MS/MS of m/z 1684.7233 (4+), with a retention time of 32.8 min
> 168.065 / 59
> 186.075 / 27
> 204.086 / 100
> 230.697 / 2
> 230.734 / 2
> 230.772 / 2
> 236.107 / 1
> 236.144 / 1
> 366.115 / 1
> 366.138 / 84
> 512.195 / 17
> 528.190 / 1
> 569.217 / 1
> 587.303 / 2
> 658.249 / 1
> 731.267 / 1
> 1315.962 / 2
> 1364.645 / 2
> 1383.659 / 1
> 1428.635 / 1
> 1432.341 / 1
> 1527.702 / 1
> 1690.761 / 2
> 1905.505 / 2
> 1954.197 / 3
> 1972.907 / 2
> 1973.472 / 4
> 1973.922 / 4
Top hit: no confident match

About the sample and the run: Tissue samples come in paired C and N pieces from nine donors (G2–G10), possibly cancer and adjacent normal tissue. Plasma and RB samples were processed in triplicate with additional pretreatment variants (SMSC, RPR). Digestion enzyme: trypsin. Fragmentation: HCD.